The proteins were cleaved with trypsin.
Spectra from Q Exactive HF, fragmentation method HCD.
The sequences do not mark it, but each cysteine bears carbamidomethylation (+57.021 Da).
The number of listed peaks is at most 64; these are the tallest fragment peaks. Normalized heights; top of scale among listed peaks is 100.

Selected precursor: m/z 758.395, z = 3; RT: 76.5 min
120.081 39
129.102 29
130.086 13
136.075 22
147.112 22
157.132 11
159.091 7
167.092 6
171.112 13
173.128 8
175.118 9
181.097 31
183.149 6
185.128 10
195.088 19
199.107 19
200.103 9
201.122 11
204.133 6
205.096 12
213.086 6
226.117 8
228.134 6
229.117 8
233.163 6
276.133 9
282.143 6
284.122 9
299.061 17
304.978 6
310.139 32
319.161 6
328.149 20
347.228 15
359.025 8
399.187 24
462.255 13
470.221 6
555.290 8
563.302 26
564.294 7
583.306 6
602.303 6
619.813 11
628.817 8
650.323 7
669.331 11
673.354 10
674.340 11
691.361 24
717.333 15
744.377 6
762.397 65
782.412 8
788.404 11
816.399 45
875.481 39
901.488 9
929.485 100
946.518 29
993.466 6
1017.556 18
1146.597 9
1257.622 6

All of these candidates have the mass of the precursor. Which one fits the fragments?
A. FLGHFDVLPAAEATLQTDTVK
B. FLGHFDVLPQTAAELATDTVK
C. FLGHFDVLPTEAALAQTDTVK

FLGHFDVLPTEAALAQTDTVK, listed as C.

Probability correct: 99%
Matched peaks: 147.112 is y(1) +K, 347.228 is y(3) +TV, 462.255 is y(4) +D, 563.302 is y(5) +T, 691.361 is y(6) +Q, 762.397 is y(7) +A, 875.481 is y(8) +L, 946.518 is y(9) +A, 1017.556 is y(10) +A, 1146.597 is y(11) +E, 602.303 is b(5), 717.333 is b(6) +D, 816.399 is b(7) +V, 929.485 is b(8) +L, 564.294 is b(10)^2 +PT, 628.817 is b(11)^2 +E, 129.102 is y(1)-18, 130.086 is y(1)-17, 673.354 is y(6)-18, 674.340 is y(6)-17, 555.290 is b(10)-18^2, 619.813 is b(11)-18^2, 233.163 is a(2), 788.404 is a(7), 901.488 is a(8), 157.132 is int AL-28, 167.092 is int GH-28, 171.112 is int LG, 173.128 is int TV-28, 181.097 is int PT-18, 185.128 is int AL, 195.088 is int GH, 199.107 is int PT, 200.103 is int AQ, 201.122 is int TV, 310.139 is int PTE-18, 328.149 is int PTE, 399.187 is int PTEA, 470.221 is int PTEAA, 583.306 is int PTEAAL, 120.081 is immonium F